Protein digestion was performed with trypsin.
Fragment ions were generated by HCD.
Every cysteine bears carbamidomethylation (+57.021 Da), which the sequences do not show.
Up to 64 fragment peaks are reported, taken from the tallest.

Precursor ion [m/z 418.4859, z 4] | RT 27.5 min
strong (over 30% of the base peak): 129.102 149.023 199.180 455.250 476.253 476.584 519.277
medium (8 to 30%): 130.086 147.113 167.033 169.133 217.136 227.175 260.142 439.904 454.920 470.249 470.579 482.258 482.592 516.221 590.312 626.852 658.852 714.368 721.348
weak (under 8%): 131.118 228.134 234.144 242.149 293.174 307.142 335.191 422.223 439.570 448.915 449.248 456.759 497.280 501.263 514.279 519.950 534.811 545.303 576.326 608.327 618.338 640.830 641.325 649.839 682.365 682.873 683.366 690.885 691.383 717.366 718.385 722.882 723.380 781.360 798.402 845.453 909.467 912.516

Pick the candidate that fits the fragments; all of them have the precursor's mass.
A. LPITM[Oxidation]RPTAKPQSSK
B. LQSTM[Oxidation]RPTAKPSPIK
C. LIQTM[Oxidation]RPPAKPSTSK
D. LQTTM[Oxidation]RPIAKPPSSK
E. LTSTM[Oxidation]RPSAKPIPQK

Candidate C: LIQTM[Oxidation]RPPAKPSTSK. Matched b and y ions per candidate: 3 for A, 3 for B, 16 for C, 4 for D and 2 for E.

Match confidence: 0.98
Marked peaks:
a2: 199.180
y5: 519.277
y1-H2O: 129.102
y12++: 658.852
y12-CH4SO++: 626.852
y5++: 260.142
y13+++ isotope: 482.592
y13+++: 482.258
b2: 227.175
y1: 147.113
y1-NH3: 130.086
y12+++ isotope: 439.904
y13-NH3++: 714.368
y2: 234.144
y4: 422.223
y12+++: 439.570
y5-H2O: 501.263
y13++ isotope: 723.380
y14+++: 519.950
y3: 335.191
y11++: 608.327
y13-CH4SO++ isotope: 691.383
y13++: 722.882
y13-CH4SO++: 690.885
y12-H2O++: 649.839
y11-CH4SO++: 576.326
y9: 912.516
y9++: 456.759
y10++: 534.811